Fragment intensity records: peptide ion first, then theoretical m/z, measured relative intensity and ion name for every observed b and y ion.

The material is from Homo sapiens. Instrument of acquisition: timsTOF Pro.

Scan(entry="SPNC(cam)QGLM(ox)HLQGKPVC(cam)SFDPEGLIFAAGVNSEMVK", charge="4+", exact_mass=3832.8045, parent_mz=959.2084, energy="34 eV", msms=[
    (576.790,38,"y(11)++"),
    (577.758,89,"b(10)++"),
    (593.296,9,"y(5)"),
    (707.339,63,"y(6)"),
    (806.408,9,"y(7)"),
    (863.429,68,"y(8)"),
    (934.466,73,"y(9)"),
    (962.480,11,"y(18)++"),
    (1005.503,100,"y(10)"),
    (1152.572,59,"y(11)")
])

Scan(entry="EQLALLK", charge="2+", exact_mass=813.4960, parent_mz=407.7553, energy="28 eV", msms=[
    (260.197,100,"y(2)"),
    (371.193,19,"b(3)"),
    (373.281,47,"y(3)"),
    (442.230,28,"b(4)"),
    (444.318,46,"y(4)"),
    (557.402,44,"y(5)"),
    (685.461,37,"y(6)")
])

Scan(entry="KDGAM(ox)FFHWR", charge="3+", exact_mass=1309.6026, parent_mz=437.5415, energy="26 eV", msms=[
    (301.151,25,"b(3)"),
    (323.166,100,"y(4)++"),
    (361.198,26,"y(2)"),
    (470.218,96,"y(6)++"),
    (498.257,97,"y(3)"),
    (505.737,66,"y(7)++"),
    (519.223,16,"b(5)"),
    (591.761,69,"y(9)++"),
    (645.326,84,"y(4)"),
    (666.292,7,"b(6)"),
    (792.394,56,"y(5)"),
    (939.429,18,"y(6)")
])

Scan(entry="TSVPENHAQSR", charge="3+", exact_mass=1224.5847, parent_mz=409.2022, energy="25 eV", msms=[
    (299.656,66,"y(5)++"),
    (385.208,40,"b(4)"),
    (461.247,42,"y(4)"),
    (469.726,100,"y(8)++"),
    (519.260,52,"y(9)++"),
    (598.306,51,"y(5)"),
    (712.349,39,"y(6)"),
    (938.444,23,"y(8)")
])